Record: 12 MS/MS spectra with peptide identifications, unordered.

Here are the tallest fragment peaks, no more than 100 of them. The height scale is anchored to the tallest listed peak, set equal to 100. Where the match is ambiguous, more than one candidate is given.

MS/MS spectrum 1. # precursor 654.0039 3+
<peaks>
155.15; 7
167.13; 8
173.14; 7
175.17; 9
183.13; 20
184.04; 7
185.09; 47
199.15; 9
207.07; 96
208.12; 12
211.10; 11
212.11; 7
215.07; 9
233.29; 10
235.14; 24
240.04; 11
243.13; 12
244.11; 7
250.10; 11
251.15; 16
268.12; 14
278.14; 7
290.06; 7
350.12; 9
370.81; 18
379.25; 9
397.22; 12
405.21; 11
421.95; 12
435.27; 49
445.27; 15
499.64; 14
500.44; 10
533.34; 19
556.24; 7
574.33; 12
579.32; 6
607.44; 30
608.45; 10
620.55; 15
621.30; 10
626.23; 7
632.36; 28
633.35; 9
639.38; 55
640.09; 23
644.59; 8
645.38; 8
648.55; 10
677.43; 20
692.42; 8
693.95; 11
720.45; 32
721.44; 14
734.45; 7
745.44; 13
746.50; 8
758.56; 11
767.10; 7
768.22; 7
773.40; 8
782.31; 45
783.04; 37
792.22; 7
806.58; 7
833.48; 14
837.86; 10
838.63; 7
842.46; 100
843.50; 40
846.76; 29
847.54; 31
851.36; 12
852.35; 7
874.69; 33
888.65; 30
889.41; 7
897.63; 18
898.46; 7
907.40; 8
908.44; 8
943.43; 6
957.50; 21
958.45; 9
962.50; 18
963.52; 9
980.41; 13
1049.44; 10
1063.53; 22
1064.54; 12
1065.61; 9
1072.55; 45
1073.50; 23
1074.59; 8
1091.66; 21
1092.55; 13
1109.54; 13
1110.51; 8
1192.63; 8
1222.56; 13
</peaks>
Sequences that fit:
1. TR(+10.01)EPLILEEER(+10.01)EMER(+10.01) (0.99)
Monoisotopic mass: 1958.9874 Da; Source protein: WD repeat-containing protein 3 (WDR3, Q9UNX4)
Annotation:
- 167.13: y1-18
- 185.09: y1
- 199.15: b3^2+
- 250.10: b2-18
- 251.15: b2-17
- 268.12: b2
- 379.25: b3-18
- 397.22: b3
- 435.27: y6^2+
- 445.27: y3
- 499.64: y7^2+
- 556.24: y4-18
- 574.33: y4
- 607.44: b5
- 608.45: b5 isotope
- 677.43: y10^2+
- 693.95: b11^2+
- 720.45: b6
- 721.44: b6 isotope
- 758.56: b12^2+
- 773.40: y12-18^2+
- 782.31: y12^2+
- 833.48: b7
- 851.36: y6-18
- 888.65: b14^2+
- 962.50: b8
- 963.52: b8 isotope
- 1091.66: b9
- 1092.55: b9 isotope

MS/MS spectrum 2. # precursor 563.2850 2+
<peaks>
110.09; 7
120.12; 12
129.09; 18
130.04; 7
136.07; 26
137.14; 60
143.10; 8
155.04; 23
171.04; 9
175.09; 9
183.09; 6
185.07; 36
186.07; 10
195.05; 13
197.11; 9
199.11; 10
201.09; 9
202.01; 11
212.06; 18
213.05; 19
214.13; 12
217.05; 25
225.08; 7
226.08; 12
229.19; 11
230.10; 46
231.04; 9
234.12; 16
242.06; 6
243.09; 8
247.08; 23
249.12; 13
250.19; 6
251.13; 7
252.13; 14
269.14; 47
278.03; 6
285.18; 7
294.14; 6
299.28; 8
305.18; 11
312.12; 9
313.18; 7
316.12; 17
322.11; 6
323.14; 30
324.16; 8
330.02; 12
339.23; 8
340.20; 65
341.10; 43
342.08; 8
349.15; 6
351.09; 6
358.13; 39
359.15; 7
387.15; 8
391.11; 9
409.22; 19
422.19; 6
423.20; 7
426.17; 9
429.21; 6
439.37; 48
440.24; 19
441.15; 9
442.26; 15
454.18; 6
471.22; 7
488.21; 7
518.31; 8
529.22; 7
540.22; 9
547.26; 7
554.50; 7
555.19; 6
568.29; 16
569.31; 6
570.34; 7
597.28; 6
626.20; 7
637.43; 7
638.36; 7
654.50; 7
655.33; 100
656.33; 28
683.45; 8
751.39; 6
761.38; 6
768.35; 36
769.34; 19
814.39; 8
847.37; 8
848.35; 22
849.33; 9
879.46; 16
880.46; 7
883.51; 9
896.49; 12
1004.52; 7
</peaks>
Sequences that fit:
1. DNQLSEVANK(+8.01) (0.99)
Monoisotopic mass: 1124.5553 Da; Source protein: Nucleolar and coiled-body phosphoprotein 1 (NOLC1, Q14978)
Annotation:
- 137.14: y1-18
- 155.04: y1
- 202.01: a2
- 212.06: b2-18
- 213.05: b2-17
- 230.10: b2
- 251.13: y2-18
- 252.13: y2-17
- 269.14: y2
- 322.11: y3-18
- 323.14: y3-17
- 340.20: y3
- 358.13: b3
- 359.15: b3 isotope
- 422.19: y4-17
- 439.37: y4
- 440.24: y4 isotope
- 454.18: b4-17
- 471.22: b4
- 540.22: b5-18
- 568.29: y5
- 569.31: y5 isotope
- 637.43: y6-18
- 638.36: y6-17
- 655.33: y6
- 656.33: y6 isotope
- 751.39: y7-17
- 768.35: y7
- 879.46: y8-17
- 880.46: y8-17 isotope
- 896.49: y8

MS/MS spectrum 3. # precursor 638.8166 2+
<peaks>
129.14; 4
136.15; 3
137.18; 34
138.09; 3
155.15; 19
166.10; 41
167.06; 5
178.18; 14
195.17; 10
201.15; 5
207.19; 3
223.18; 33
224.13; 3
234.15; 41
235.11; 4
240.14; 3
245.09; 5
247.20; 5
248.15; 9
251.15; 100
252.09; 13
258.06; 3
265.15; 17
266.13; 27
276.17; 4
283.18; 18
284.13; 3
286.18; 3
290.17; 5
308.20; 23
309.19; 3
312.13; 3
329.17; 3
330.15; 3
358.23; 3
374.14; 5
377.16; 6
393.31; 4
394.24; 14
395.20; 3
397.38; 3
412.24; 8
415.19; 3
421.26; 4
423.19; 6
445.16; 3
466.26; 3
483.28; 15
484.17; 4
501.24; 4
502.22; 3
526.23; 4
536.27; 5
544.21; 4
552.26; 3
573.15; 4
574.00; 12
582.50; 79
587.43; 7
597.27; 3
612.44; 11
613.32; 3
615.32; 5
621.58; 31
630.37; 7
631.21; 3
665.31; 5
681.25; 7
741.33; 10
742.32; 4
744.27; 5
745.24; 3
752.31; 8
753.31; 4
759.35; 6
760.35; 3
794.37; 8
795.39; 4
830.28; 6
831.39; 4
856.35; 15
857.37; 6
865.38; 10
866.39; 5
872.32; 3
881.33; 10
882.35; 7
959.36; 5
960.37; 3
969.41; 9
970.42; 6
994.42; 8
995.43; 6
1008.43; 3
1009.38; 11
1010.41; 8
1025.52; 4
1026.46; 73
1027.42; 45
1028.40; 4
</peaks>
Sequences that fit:
1. LHGLDEEAEQK(+8.01) (0.99)
Monoisotopic mass: 1275.6186 Da; Source protein: DNA replication licensing factor MCM4 (MCM4, P33991)
Annotation:
- 137.18: y1-18
- 155.15: y1
- 223.18: a2
- 251.15: b2
- 265.15: y2-18
- 266.13: y2-17
- 283.18: y2
- 290.17: b3-18
- 308.20: b3
- 393.31: a4
- 394.24: y3-18
- 412.24: y3
- 421.26: b4
- 466.26: y4-17
- 483.28: y4
- 484.17: y4 isotope
- 536.27: b5
- 582.50: y10^2+
- 612.44: y5
- 613.32: y5 isotope
- 665.31: b6
- 741.33: y6
- 742.32: y6 isotope
- 794.37: b7
- 795.39: b7 isotope
- 856.35: y7
- 857.37: y7 isotope
- 865.38: b8
- 866.39: b8 isotope
- 969.41: y8
- 970.42: y8 isotope
- 994.42: b9
- 995.43: b9 isotope
- 1008.43: y9-18
- 1009.38: y9-17
- 1010.41: y9-17 isotope
- 1026.46: y9
- 1027.42: y9 isotope

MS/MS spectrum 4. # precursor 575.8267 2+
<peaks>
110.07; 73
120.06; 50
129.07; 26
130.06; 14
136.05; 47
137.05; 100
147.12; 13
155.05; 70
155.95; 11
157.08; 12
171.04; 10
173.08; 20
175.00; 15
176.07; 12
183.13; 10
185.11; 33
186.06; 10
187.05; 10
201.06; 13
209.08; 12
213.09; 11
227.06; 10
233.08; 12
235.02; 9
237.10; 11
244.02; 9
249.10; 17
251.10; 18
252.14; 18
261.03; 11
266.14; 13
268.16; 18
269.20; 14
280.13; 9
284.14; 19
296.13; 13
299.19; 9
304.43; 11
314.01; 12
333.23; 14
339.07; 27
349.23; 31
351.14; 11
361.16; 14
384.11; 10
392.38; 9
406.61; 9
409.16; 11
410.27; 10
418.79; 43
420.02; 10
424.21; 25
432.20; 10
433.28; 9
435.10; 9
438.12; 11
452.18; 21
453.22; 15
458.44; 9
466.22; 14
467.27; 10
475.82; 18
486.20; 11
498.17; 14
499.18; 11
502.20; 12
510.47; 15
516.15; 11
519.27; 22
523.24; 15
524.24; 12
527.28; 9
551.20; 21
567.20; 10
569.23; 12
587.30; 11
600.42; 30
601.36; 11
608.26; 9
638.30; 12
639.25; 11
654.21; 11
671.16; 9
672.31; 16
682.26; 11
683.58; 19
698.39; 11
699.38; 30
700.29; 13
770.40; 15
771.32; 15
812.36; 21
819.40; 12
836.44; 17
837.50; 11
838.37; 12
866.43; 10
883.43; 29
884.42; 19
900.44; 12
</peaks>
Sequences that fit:
1. LSNHVFNALK(+8.01) (0.99)
Monoisotopic mass: 1149.6386 Da; Source protein: Serine/threonine-protein kinase RIO3 (RIOK3, O14730)
Annotation:
- 110.07: immonium H
- 120.06: immonium F
- 137.05: y1-18
- 155.05: y1
- 173.08: a2
- 183.13: b2-18
- 201.06: b2
- 251.10: y2-17
- 268.16: y2
- 418.79: y7^2+
- 424.21: a4
- 452.18: b4
- 453.22: y4
- 551.20: b5
- 600.42: y5
- 601.36: y5 isotope
- 698.39: b6
- 699.38: y6
- 700.29: y6 isotope
- 812.36: b7
- 836.44: y7
- 837.50: y7 isotope
- 883.43: b8
- 884.42: b8 isotope

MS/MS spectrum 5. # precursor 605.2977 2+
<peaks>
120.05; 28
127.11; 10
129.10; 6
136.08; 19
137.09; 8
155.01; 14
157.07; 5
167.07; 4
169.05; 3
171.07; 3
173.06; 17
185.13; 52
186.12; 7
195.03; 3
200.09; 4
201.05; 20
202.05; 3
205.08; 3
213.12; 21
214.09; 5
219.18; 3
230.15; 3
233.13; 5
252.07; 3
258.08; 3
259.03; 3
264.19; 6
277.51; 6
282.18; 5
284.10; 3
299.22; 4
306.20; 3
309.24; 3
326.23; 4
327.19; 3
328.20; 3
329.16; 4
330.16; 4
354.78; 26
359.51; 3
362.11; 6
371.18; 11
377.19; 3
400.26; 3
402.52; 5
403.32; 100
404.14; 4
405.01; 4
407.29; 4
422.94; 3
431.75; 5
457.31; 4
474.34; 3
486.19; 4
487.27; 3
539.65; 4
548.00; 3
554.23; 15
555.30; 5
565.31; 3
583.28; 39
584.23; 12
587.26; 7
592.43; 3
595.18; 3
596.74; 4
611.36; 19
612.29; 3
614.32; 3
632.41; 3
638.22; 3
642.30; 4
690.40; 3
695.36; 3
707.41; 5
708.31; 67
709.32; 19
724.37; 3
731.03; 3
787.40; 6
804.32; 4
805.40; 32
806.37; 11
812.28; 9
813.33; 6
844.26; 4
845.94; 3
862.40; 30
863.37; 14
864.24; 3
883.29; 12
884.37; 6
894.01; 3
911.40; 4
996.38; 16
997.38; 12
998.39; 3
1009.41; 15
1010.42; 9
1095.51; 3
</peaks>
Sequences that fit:
1. AEFGPPGPGAGSR(+10.01) (0.99)
Monoisotopic mass: 1208.5814 Da; Source protein: Aminopeptidase B (RNPEP, Q9H4A4)
Annotation:
- 120.05: immonium F
- 167.07: y1-18
- 173.06: a2
- 185.13: y1
- 201.05: b2
- 329.16: y3
- 354.78: y8^2+
- 377.19: a4
- 400.26: y4
- 403.32: y9^2+
- 457.31: y5
- 554.23: y6
- 555.30: y6 isotope
- 611.36: y7
- 612.29: y7 isotope
- 638.22: b7-18
- 690.40: y8-18
- 708.31: y8
- 709.32: y8 isotope
- 787.40: y9-18
- 805.40: y9
- 806.37: y9 isotope
- 862.40: y10
- 1009.41: y11
- 1010.42: y11 isotope

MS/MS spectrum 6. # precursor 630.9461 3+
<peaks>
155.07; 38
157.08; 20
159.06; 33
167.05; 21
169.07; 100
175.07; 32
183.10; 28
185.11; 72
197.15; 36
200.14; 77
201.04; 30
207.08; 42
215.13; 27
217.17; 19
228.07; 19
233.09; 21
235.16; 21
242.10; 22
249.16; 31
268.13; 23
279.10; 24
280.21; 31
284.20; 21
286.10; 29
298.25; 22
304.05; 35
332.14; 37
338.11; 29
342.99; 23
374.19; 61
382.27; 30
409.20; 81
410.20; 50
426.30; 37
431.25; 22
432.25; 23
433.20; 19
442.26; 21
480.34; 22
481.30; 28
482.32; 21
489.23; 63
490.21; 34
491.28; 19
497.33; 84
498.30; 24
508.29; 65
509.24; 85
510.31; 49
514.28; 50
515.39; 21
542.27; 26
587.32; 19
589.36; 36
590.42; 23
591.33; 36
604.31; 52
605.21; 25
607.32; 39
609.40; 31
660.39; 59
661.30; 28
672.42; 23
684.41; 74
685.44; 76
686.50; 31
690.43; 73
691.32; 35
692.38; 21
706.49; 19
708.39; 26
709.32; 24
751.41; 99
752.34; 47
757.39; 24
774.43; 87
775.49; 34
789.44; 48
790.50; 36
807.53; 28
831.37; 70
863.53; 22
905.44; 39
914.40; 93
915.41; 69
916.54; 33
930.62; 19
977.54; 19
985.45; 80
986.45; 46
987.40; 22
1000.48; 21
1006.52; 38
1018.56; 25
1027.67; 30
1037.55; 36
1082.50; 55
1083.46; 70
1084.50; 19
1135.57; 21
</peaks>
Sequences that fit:
1. SAYDSTMETMNYAQIR(+10.01) (0.99)
Monoisotopic mass: 1889.8163 Da; Source protein: ATP-citrate synthase (ACLY, P53396)
Annotation:
- 159.06: b2
- 167.05: y1-18
- 185.11: y1
- 280.21: y2-18
- 298.25: y2
- 426.30: y3
- 480.34: y4-17
- 497.33: y4
- 498.30: y4 isotope
- 660.39: y5
- 661.30: y5 isotope
- 684.41: y11^2+
- 757.39: y6-17
- 774.43: y6
- 775.49: y6 isotope
- 905.44: y7
- 1006.52: y8
- 1135.57: y9

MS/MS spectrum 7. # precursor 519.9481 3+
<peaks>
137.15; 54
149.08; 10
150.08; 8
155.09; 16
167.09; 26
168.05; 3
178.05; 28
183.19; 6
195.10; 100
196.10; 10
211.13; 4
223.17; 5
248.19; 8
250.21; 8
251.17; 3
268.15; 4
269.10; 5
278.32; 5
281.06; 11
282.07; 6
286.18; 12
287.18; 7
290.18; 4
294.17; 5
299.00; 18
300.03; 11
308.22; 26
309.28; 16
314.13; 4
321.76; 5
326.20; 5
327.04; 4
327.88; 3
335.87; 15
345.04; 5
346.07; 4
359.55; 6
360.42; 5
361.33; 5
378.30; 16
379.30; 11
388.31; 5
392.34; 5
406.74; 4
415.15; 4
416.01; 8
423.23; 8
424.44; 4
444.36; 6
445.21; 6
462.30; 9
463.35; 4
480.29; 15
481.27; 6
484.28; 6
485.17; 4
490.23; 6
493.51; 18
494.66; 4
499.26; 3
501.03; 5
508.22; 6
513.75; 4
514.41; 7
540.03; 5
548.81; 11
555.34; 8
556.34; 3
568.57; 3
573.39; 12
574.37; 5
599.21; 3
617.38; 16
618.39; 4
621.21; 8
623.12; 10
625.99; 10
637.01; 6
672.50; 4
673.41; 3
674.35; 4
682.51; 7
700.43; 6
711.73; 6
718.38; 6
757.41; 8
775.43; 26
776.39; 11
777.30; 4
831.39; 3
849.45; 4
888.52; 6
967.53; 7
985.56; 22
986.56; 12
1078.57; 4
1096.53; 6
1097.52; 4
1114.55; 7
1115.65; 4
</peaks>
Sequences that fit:
1. GHIK(+8.01)EPLGTHGHMK(+8.01) (0.99)
Monoisotopic mass: 1556.8217 Da; Source protein: Pre-rRNA-processing protein TSR1 homolog (TSR1, Q2NL82)
Annotation:
- 137.15: y1-18
- 155.09: y1
- 167.09: a2
- 195.10: b2
- 268.15: y2-18
- 281.06: b8^3+
- 286.18: y2
- 290.18: b3-18
- 308.22: b3
- 335.87: b6^2+
- 388.31: y7^2+
- 392.34: b7^2+
- 423.23: y3
- 444.36: b4
- 462.30: y4-18 or b9-18^2+
- 480.29: y4
- 481.27: y4 isotope
- 493.51: y9^2+
- 548.81: y10-18^2+
- 555.34: b5-18
- 573.39: b5
- 574.37: b5 isotope
- 617.38: y5
- 618.39: y5 isotope
- 625.99: y11^2+
- 637.01: b12^2+
- 682.51: y12^2+
- 700.43: y6-18
- 718.38: y6
- 775.43: y7
- 776.39: y7 isotope
- 888.52: y8
- 985.56: y9
- 986.56: y9 isotope
- 1078.57: b10
- 1114.55: y10
- 1115.65: y10 isotope

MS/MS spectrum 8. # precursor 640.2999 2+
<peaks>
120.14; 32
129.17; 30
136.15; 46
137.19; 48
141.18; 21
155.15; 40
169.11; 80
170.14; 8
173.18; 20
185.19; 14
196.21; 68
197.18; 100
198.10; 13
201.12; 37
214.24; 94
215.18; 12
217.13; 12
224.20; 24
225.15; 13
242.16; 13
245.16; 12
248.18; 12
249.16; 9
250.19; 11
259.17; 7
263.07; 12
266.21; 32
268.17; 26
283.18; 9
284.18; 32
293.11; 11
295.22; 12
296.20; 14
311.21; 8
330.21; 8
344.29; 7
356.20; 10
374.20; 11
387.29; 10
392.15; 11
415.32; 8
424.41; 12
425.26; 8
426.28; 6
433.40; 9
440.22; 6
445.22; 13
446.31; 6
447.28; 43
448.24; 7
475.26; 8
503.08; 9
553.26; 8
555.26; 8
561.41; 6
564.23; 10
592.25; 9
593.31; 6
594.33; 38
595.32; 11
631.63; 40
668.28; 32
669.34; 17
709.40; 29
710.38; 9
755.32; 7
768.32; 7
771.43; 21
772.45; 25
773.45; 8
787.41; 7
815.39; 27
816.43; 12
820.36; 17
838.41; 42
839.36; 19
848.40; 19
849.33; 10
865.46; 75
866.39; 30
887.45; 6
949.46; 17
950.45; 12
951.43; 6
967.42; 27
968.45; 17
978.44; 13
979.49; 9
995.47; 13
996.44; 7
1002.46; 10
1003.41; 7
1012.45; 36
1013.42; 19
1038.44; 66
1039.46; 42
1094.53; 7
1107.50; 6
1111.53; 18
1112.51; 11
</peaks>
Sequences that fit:
1. QIAEEDFYEK(+8.01) (0.99)
Monoisotopic mass: 1278.5859 Da; Source protein: DNA replication licensing factor MCM7 (MCM7, P33993)
Annotation:
- 120.14: immonium F
- 136.15: immonium Y
- 137.19: y1-18
- 155.15: y1
- 214.24: a2
- 224.20: b2-18
- 242.16: b2
- 266.21: y2-18
- 284.18: y2
- 295.22: b3-18
- 296.20: b3-17
- 447.28: y3
- 448.24: y3 isotope
- 475.26: y7-18^2+
- 553.26: b5-18
- 594.33: y4
- 595.32: y4 isotope
- 631.63: precursor-18^2+
- 668.28: b6-18
- 709.40: y5
- 710.38: y5 isotope
- 815.39: b7-18
- 816.43: b7-18 isotope
- 820.36: y6-18
- 838.41: y6
- 839.36: y6 isotope
- 949.46: y7-18
- 967.42: y7
- 968.45: y7 isotope
- 978.44: b8-18
- 979.49: b8-18 isotope
- 996.44: b8
- 1038.44: y8
- 1039.46: y8 isotope
- 1107.50: b9-18

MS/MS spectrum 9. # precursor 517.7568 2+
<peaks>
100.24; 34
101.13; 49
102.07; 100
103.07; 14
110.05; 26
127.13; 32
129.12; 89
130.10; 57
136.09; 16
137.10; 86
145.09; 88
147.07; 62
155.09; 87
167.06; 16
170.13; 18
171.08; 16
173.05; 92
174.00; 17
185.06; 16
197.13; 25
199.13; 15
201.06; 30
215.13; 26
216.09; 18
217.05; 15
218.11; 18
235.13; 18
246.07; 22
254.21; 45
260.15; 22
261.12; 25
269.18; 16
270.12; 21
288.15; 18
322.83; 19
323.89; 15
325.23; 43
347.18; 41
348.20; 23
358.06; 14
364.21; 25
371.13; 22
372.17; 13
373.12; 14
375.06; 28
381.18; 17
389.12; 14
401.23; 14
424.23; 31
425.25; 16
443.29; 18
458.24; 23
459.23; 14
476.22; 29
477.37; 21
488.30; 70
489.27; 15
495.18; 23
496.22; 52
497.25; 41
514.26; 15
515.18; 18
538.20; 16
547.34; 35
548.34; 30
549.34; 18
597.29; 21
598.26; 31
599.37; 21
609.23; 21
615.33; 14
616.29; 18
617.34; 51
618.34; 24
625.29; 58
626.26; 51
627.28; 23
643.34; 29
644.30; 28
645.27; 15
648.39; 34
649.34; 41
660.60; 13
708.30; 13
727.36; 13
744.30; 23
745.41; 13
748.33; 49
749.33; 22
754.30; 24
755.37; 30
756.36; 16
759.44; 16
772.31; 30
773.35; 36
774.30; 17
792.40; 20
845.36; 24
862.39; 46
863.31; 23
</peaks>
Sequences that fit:
1. ATNMEYAVK(+8.01) (0.99)
Monoisotopic mass: 1033.4994 Da; Source protein: Ribosomal protein S6 kinase alpha-1 (RPS6KA1, Q15418)
Annotation:
- 136.09: immonium Y
- 137.10: y1-18
- 145.09: a2
- 155.09: y1
- 173.05: b2
- 254.21: y2
- 269.18: b3-18
- 270.12: b3-17
- 325.23: y3
- 488.30: y4
- 489.27: y4 isotope
- 547.34: b5
- 617.34: y5
- 618.34: y5 isotope
- 748.33: y6
- 749.33: y6 isotope
- 845.36: y7-17
- 862.39: y7

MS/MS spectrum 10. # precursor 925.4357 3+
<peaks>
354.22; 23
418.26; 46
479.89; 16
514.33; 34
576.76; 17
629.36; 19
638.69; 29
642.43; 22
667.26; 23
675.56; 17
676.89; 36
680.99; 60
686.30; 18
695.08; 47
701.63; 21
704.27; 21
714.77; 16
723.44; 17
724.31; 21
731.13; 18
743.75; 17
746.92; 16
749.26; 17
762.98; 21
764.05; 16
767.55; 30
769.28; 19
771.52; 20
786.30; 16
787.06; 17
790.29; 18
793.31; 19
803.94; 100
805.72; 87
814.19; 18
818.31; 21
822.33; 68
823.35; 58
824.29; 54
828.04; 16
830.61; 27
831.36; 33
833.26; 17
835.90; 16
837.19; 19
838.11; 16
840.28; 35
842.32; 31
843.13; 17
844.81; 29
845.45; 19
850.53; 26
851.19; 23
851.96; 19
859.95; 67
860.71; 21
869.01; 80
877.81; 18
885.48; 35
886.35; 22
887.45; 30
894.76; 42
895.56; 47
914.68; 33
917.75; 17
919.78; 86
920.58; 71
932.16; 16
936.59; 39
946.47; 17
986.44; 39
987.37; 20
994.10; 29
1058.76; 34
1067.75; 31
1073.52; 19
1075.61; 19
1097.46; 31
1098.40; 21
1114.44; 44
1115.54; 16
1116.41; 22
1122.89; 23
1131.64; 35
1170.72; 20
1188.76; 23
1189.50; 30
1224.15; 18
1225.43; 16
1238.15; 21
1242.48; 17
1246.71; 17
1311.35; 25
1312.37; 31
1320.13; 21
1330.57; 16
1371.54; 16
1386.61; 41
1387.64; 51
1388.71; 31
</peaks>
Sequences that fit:
1. R(+10.01)K(+8.01)DTTSDK(+8.01)DDSLGSQQTNEQC(+57.02)AQK(+8.01) (0.99)
Monoisotopic mass: 2773.2874 Da; Source protein: Nuclear autoantigen Sp-100 (SP100, P23497)
Annotation:
- 354.22: y3
- 418.26: b3
- 479.89: b8^2+
- 514.33: y4
- 642.43: y5
- 695.08: b12^2+
- 723.44: b13^2+
- 771.52: y6
- 822.33: b7
- 831.36: b15^2+ or b22^3+
- 885.48: y7
- 886.35: y7 isotope
- 894.76: b16^2+
- 919.78: precursor-18^3+
- 986.44: y8
- 987.37: y8 isotope
- 1073.52: b9
- 1114.44: y9
- 1115.54: y9 isotope
- 1188.76: b10
- 1242.48: y10
- 1246.71: b22^2+
- 1386.61: y12

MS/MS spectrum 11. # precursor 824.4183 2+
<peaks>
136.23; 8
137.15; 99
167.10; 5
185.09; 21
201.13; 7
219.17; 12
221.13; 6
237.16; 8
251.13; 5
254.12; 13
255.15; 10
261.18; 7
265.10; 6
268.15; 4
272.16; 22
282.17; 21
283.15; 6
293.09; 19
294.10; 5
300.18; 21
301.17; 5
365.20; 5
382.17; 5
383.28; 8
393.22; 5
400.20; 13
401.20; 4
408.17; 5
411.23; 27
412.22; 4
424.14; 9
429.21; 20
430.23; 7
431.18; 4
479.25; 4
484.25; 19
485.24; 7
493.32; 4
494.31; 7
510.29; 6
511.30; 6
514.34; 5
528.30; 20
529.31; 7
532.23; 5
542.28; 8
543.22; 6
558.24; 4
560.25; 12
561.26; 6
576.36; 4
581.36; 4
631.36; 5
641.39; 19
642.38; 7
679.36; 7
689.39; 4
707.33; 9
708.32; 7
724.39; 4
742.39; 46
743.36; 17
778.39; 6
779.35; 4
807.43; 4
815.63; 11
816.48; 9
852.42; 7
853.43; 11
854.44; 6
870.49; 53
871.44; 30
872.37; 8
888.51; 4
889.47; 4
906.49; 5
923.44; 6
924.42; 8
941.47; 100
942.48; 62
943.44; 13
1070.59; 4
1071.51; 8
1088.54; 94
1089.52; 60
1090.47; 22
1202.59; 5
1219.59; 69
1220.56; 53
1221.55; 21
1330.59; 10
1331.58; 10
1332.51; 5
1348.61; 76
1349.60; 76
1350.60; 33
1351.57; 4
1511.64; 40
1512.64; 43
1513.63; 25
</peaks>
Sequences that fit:
1. K(+8.01)YEMFAQTLQQSR(+10.01) (0.99)
Monoisotopic mass: 1646.8205 Da; Source protein: Transitional endoplasmic reticulum ATPase (VCP, P55072)
Annotation:
- 136.23: immonium Y
- 167.10: y1-18
- 185.09: y1
- 254.12: y2-18
- 272.16: y2 or a2
- 282.17: b2-18
- 300.18: b2
- 382.17: y3-18
- 400.20: y3
- 411.23: b3-18
- 429.21: b3
- 430.23: b3 isotope
- 510.29: y4-18
- 528.30: y4
- 529.31: y4 isotope
- 532.23: a4
- 542.28: b4-18
- 560.25: b4
- 561.26: b4 isotope
- 641.39: y5
- 642.38: y5 isotope
- 679.36: a5
- 689.39: b5-18
- 707.33: b5
- 724.39: y6-18
- 742.39: y6
- 743.36: y6 isotope
- 778.39: b6
- 815.63: precursor-18^2+
- 852.42: y7-18
- 853.43: y7-17
- 854.44: y7-17 isotope
- 870.49: y7
- 871.44: y7 isotope
- 888.51: b7-18
- 906.49: b7
- 923.44: y8-18
- 924.42: y8-17
- 941.47: y8
- 942.48: y8 isotope
- 1070.59: y9-18
- 1071.51: y9-17
- 1088.54: y9
- 1089.52: y9 isotope
- 1202.59: y10-17
- 1219.59: y10
- 1220.56: y10 isotope
- 1330.59: y11-18
- 1331.58: y11-17
- 1332.51: y11-17 isotope
- 1348.61: y11
- 1349.60: y11 isotope
- 1511.64: y12
- 1512.64: y12 isotope

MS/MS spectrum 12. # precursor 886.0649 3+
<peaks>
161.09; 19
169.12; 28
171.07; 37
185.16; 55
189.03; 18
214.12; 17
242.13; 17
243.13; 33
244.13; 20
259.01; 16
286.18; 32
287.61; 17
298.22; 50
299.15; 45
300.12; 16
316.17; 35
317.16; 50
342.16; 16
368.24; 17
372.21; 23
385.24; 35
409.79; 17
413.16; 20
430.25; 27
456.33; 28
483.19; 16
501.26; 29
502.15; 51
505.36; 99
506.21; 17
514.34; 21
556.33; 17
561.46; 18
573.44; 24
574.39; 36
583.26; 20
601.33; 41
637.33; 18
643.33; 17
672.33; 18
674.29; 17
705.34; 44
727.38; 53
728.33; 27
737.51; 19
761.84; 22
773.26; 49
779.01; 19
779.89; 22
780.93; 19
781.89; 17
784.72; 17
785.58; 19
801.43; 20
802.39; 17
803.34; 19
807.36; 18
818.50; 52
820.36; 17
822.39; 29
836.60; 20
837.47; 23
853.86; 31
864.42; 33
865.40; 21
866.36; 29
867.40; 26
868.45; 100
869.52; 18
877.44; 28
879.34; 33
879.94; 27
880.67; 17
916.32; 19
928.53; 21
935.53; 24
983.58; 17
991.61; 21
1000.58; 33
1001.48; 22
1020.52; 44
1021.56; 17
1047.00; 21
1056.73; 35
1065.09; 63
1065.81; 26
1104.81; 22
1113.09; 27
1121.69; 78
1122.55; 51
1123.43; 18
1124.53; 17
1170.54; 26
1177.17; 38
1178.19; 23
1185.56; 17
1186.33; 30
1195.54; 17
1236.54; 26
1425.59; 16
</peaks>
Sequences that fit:
1. STQIENQHQGAQDTSDLMS(+79.97)PSK(+8.01)R(+10.01) (0.98)
Monoisotopic mass: 2655.1715 Da; Source protein: Integrator complex subunit 10 (INTS10, Q9NVR2)
Annotation:
- 161.09: a2 or y2^2+
- 171.07: b2-18
- 185.16: y1
- 189.03: b2
- 317.16: b3
- 413.16: b4-17 or y11-98^3+
- 430.25: b4
- 505.36: y4
- 506.21: y4 isotope
- 574.39: y5-98
- 672.33: y5
- 705.34: y6-98
- 801.43: b7
- 803.34: y6
- 818.50: y7-98
- 853.86: precursor-98^3+
- 916.32: y7
- 928.53: y16^2+
- 1000.58: y18-98^2+
- 1020.52: y9-98
- 1021.56: y9-98 isotope
- 1065.09: y19-98^2+
- 1121.69: y10-98 or y20-98^2+
- 1170.54: y20^2+

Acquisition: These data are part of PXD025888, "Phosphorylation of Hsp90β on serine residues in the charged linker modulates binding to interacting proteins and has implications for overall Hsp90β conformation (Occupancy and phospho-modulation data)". Sampled organism(s): Homo sapiens. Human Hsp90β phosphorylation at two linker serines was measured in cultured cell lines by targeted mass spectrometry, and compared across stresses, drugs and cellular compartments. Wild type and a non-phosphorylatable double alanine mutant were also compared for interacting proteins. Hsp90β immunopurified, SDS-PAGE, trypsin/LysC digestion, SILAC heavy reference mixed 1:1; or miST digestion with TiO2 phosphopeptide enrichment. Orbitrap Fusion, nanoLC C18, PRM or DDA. The instrument in this experiment was Orbitrap Fusion. Fragments were measured at unit resolution, so match them within 0.5 m/z.